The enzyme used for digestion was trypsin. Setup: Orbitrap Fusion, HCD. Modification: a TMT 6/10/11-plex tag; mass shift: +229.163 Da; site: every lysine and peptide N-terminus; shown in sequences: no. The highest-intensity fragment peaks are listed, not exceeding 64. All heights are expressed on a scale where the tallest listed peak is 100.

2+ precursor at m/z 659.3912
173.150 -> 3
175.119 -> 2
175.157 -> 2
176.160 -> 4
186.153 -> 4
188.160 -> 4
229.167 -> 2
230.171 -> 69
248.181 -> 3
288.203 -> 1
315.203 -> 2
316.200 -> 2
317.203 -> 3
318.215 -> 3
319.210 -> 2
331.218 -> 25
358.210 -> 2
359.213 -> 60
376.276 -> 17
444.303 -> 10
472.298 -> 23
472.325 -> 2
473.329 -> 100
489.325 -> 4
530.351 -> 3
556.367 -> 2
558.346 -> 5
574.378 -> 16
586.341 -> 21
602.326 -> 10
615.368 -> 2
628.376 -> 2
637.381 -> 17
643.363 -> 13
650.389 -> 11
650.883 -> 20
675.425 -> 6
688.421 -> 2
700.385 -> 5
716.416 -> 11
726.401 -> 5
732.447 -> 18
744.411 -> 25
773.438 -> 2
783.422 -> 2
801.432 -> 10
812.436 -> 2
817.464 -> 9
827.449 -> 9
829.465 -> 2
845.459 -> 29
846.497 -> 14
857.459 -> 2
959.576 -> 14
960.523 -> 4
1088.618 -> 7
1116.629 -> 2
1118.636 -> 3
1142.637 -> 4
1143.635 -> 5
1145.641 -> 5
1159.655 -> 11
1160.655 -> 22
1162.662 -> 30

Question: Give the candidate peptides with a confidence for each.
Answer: {"ELNGTTPK": "almost certain"}

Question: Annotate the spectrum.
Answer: 230.171 = whole tag; 331.218 = a1+; 359.213 = b1+; 376.276 = y1+; 444.303 = a2+; 472.298 = b2+; 473.329 = y2+; 556.367 = y3-H2O+; 558.346 = a3+; 574.378 = y3+; 586.341 = b3+; 615.368 = a4+; 643.363 = b4+; 650.389 = precursor-H2O++; 650.883 = precursor-NH3++; 675.425 = y4+; 716.416 = a5+; 726.401 = b5-H2O+; 732.447 = y5+; 744.411 = b5+; 817.464 = a6+; 827.449 = b6-H2O+; 829.465 = y6-NH3+; 845.459 = b6+; 846.497 = y6+; 959.576 = y7+

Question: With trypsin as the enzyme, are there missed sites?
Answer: Zero missed sites.

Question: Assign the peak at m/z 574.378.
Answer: m/z 574.378 is due to y3+, that is, the last 3 residues (TPK), charge 1+.